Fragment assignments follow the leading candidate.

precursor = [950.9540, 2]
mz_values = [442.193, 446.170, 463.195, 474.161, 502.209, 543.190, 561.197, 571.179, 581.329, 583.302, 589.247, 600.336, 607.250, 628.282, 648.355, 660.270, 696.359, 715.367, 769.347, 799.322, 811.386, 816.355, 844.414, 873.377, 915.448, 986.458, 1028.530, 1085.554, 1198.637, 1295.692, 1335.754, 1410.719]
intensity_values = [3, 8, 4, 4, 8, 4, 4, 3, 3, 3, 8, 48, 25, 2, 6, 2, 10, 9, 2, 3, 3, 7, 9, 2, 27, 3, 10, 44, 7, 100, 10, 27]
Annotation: 600.336 y5, 715.367 y6 +D, 844.414 y7 +E, 915.448 y8 +A, 1028.530 y9 +L, 1085.554 y10 +G, 1198.637 y11 +L, 1295.692 y12 +P, 648.355 y12++, 1410.719 y13 +D, 816.355 b8, 873.377 b9 +G, 986.458 b10 +L, 474.161 b5-NH3, 799.322 b8-NH3, 581.329 int. PLGLAE
Peptide: GDNGFDPLGLAEDPENLK
Assignment confidence: 99%
Formula: C82H125N21O31; Mass error: +4.4 ppm; Bonds covered: 9 of 17; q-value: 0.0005; Organism: Arabidopsis thaliana; Termini: one end was not made by the enzyme; Order not fixed by the main ion series: G1-F5, P14-K18

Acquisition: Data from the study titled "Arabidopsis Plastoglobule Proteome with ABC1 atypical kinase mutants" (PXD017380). The origin of the sample is Arabidopsis thaliana. Experimental condition: strain: Col-0; time: 2.5 weeks growth; medium: soil, 16 hour photoperiod. Digestion enzyme: trypsin. The instrument used was Q Exactive.